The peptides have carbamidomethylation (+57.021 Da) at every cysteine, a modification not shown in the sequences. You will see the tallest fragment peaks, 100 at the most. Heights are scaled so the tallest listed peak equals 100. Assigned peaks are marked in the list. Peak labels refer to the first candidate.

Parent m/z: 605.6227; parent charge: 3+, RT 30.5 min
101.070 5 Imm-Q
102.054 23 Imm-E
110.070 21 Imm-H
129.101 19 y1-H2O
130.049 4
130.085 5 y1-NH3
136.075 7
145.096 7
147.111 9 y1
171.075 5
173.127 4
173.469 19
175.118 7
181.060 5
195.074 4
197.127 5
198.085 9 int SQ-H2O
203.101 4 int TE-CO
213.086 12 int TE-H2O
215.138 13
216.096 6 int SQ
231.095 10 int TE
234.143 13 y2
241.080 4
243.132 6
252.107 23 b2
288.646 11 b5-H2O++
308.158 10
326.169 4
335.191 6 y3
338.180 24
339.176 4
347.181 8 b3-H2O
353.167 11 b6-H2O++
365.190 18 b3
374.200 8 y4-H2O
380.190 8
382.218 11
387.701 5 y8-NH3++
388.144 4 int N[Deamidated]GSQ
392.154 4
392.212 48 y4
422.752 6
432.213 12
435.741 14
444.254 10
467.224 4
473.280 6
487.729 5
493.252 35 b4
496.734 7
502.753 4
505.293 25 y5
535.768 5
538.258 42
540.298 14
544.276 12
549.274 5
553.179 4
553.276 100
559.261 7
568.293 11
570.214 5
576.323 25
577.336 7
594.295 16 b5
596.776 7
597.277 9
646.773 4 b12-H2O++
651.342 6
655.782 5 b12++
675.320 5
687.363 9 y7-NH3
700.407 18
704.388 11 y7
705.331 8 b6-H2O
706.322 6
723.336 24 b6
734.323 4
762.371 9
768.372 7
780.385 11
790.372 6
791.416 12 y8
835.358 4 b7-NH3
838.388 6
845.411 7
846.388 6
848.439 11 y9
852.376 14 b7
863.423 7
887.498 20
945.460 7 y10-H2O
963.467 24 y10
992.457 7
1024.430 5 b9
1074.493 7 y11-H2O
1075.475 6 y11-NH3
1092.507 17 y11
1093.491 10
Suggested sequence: HNLQTEEN[Deamidated]GSQAIGTSK
How sure: near certain
Other candidates: none found
Modified residues: deamidation on N8; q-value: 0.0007; Organism: Labeo rohita

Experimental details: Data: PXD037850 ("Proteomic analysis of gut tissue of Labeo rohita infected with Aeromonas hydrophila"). Species of origin: Labeo rohita. The enzyme used for digestion was trypsin. Recorded with HCD fragmentation (instrument: Orbitrap Fusion).